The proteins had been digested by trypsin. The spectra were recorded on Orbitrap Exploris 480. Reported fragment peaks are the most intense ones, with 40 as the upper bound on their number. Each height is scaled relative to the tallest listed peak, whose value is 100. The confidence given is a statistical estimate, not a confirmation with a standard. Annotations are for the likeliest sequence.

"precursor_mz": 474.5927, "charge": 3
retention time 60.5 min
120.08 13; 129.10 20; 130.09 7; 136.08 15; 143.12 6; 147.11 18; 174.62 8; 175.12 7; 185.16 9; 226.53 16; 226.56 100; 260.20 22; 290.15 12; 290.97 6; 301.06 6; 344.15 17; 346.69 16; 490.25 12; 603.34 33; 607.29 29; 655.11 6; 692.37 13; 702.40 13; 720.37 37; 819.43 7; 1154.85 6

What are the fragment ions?
147.11 y1, 260.20 y2, 490.25 y4, 603.34 y5, 702.40 y6, 607.29 b5, 720.37 b6, 819.43 b7, 129.10 y1-H2O, 130.09 y1-NH3, 692.37 a6, 344.15 LDD internal, 136.08 imm Y

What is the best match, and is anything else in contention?
TDRYALVLDDLK
P(correct): 0.99

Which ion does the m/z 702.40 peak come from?
m/z 702.40 is assigned as y6, that is, the last 6 residues (VLDDLK), charge 1+.